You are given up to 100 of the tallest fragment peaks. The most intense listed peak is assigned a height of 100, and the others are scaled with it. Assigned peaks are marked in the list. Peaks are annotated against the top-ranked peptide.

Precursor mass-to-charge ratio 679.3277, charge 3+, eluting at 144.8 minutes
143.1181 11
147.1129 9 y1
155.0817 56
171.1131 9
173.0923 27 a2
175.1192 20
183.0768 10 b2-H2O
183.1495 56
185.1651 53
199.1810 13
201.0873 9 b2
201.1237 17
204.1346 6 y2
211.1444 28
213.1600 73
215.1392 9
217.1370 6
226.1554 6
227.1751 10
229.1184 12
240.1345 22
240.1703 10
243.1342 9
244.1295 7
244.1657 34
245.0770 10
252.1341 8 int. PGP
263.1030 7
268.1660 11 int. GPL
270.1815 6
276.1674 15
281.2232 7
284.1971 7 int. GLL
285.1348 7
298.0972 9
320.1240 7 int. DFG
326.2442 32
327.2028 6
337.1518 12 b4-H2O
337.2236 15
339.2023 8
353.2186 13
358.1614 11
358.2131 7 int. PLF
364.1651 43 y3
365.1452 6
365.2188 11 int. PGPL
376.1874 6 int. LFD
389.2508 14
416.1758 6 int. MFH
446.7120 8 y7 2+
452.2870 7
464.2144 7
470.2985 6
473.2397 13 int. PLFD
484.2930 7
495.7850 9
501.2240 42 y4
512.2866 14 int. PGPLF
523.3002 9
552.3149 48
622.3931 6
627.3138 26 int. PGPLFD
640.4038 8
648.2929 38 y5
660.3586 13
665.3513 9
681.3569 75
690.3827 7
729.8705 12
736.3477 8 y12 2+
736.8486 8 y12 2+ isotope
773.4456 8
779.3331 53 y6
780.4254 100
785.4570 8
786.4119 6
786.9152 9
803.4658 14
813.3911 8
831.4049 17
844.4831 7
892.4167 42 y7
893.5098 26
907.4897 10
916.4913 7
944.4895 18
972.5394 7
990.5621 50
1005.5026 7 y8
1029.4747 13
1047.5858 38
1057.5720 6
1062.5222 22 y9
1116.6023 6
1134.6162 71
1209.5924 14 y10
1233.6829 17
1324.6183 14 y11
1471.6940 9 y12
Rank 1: EAPGPLFDFGLLMFHC[Carbamidomethyl]GK
Match confidence: near certain, 99%
Modifications: carbamidomethylation on C16
Calculated mass: 2034.9696 Da
Precursor error: -4.1 ppm
Backbone bonds with an ion: 13 of 17
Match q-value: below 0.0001
Observed mass: 2034.961 Da
Order not shown by the fragments: E1-A2, P3-L6
Another precursor seems to contribute: VLLLGSGYVSGPIVEYLTR (3+, m/z 679.39): 175.1192 y1; 213.1600 b2; 276.1674 y2; 326.2442 b3; 389.2508 y3; 552.3149 y4; 640.4038 b7; 681.3569 y5; 780.4254 y6; 803.4658 b8; 893.5098 y7; 990.5621 y8; 1047.5858 y9; 1134.6162 y10; 1233.6829 y11

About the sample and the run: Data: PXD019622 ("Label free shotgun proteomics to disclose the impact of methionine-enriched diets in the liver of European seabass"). Sample source (organism): Dicentrarchus labrax. European seabass juveniles were fed plant-based diets with four dietary methionine levels (0.77%, 1%, 1.36% and 1.66% w/w; 1% is the reference diet) for 85 days in triplicate tanks. Liver proteomes of three fish per tank (nine per diet) were compared by label-free shotgun proteomics to assess the hepatic response to methionine supplementation. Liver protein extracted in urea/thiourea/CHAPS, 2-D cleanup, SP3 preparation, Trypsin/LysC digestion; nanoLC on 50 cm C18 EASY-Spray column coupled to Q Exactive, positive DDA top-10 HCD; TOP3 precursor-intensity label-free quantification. Experimental condition: material: liver; time: 85 days of feeding. Enzymatic digestion was performed using trypsin. Instrument = Q Exactive.